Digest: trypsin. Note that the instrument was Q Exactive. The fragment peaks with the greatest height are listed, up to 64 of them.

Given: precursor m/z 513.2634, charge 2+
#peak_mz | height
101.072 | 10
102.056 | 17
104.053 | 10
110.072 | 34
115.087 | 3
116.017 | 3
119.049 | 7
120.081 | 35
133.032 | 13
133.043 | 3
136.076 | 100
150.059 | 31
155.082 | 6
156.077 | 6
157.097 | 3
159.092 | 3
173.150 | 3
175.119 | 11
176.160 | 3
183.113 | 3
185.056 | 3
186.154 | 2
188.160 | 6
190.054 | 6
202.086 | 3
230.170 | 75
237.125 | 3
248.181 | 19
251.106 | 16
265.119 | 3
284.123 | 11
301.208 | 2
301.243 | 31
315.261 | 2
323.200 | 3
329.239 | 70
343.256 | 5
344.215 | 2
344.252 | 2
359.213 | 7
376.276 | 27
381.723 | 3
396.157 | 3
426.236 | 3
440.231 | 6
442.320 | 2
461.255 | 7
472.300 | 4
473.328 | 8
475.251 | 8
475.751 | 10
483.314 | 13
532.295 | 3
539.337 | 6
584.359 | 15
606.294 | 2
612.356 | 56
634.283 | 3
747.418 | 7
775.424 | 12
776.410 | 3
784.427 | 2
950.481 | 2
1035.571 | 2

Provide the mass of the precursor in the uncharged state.
1024.512 Da. Working: subtract the proton mass 1.00728 from the m/z, then multiply by 2.

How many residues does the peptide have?
Residues: 7.

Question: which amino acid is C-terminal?
Residue: methionine (M).

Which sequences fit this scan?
{"(+229.16)-VPGEYTM": "probable, 95%"}

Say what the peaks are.
136.08,imm. Y
230.17,intact tag
329.24,b1
612.36,b4
150.06,y1
301.24,a1
102.06,imm. E
251.11,y2
584.36,a4
483.31,b3
775.42,b5
284.12,int PGE
104.05,imm. M
155.08,int PG
237.13,int YT-CO
265.12,int YT
396.16,y3-H2O

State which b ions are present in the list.
b1, b3, b4 and b5.

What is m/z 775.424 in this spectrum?
The annotation at m/z 775.424 is b5, which stands for the first 5 residues (VPGEY), charge 1+.

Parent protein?
Alpha-2-macroglobulin (A2M, A0ABI7YCN6), residues 1298 to 1304.